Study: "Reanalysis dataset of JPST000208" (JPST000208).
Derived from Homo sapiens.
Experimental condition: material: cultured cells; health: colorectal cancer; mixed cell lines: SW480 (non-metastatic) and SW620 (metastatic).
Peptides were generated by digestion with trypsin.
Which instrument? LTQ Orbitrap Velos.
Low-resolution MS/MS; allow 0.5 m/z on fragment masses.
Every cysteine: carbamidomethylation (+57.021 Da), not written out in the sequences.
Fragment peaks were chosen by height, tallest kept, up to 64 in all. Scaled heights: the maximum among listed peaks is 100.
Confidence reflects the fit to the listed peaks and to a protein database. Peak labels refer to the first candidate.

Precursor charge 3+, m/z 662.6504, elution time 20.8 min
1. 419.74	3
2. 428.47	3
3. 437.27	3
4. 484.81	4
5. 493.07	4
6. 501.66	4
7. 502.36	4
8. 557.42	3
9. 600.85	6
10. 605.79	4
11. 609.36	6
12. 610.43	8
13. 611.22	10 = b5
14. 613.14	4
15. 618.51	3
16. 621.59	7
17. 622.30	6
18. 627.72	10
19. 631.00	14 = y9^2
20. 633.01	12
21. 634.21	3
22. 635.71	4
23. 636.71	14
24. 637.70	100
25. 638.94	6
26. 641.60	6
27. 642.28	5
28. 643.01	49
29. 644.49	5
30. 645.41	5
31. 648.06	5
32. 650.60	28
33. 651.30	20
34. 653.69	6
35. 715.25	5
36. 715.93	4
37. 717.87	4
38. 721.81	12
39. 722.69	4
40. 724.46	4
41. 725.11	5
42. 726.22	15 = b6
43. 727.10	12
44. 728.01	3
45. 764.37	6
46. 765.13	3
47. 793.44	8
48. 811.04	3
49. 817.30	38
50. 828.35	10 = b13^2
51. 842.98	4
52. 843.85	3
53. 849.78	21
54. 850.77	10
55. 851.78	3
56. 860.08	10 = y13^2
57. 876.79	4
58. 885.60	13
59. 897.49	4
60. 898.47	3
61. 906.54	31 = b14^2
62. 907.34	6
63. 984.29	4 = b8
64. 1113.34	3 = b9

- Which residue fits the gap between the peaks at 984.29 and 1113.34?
  The observed gap, 129.05, agrees with the residue mass of glutamate (E), 129.04.

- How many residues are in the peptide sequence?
  Length: 15 residues.

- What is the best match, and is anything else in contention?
  [Gln->pyro-Glu]-QRTLEDEEEQERERR (confidence 98%)

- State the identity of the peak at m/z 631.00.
  That's y9^2 at m/z 631.00, in other words the last 9 residues (EEEQERERR), charge 2+.